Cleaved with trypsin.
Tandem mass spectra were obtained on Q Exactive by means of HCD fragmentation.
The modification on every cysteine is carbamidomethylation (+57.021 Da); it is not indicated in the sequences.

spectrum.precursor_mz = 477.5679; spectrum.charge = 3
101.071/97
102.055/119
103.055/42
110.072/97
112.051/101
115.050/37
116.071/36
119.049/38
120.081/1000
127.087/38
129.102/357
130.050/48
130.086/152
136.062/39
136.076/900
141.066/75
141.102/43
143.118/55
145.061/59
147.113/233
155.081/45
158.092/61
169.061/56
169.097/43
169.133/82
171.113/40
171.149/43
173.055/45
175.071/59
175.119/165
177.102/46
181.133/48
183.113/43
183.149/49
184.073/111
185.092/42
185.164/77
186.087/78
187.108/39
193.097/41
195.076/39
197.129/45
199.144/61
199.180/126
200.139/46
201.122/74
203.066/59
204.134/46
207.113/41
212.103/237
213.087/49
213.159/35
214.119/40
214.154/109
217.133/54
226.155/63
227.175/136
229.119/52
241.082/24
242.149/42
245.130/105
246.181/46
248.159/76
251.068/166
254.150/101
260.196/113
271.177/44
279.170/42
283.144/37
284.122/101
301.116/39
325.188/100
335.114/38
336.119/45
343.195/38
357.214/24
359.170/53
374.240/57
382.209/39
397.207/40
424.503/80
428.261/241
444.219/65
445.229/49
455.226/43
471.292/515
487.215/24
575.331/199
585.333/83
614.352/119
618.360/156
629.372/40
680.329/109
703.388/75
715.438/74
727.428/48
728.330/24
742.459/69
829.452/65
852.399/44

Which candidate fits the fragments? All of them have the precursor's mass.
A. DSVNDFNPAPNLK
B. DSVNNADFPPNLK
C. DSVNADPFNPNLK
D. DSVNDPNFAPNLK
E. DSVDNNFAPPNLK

DSVNADPFNPNLK, listed as C. Counting the matched b and y ions gives 5 for A, 5 for B, 8 for C, 5 for D and 5 for E.

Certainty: confident
Fragment annotation: immonium F 120.081; y1-H2O 129.102; y1-NH3 130.086; y1 147.113; a2 175.071; b2 203.066; y2 260.196; b3-H2O 284.122; internal NAD 301.116; internal PNL 325.188; y3-NH3 357.214; internal PFN 359.170; y3 374.240; y4 471.292; b5 487.215; y5 585.333; y7 829.452